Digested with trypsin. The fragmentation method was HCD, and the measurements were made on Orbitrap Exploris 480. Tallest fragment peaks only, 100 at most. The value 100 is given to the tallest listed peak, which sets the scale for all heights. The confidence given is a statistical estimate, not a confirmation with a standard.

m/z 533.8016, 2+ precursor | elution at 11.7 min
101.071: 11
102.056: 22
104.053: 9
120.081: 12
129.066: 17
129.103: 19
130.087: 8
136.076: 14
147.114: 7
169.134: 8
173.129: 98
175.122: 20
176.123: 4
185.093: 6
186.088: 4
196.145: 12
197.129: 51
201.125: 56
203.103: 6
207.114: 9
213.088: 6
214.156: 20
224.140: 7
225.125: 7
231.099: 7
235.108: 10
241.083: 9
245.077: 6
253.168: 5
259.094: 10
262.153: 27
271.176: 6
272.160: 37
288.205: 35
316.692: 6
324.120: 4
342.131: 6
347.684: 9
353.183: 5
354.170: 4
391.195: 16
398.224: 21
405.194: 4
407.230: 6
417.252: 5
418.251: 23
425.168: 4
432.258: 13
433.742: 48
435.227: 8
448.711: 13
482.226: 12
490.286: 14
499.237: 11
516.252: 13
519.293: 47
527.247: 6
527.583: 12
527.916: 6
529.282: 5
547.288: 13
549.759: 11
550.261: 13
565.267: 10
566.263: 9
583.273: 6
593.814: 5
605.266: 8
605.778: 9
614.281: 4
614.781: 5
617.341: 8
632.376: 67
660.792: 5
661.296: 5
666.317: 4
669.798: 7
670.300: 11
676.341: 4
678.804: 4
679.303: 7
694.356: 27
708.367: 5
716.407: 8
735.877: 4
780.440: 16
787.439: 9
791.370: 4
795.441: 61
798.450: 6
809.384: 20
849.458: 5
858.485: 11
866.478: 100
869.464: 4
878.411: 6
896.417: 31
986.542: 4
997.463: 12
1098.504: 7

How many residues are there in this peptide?
9 amino acid residues.

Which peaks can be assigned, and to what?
[(175.12, "y1"), (262.15, "y2"), (391.20, "y3"), (519.29, "y4"), (632.38, "y5"), (316.69, "y5^2"), (795.44, "y6"), (398.22, "y6^2"), (866.48, "y7"), (433.74, "y7^2"), (490.29, "y8^2"), (201.13, "b2"), (272.16, "b3"), (435.23, "b4"), (849.46, "y7-NH3"), (787.44, "b7-H2O"), (173.13, "a2"), (407.23, "a4"), (207.11, "int. AY-CO"), (235.11, "int. AY"), (102.06, "immonium E"), (136.08, "immonium Y"), (176.12, "y1 isotope")]

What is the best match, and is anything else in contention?
SLAYLKESR
Probability correct: 0.99
Probable co-eluting peptide: QIEETTSDFDREK, charge 3, m/z 533.25; its peaks: y1 147.11, y3 432.26, y4 547.29, y5 694.36, y6 809.38, y7 896.42, y8 997.46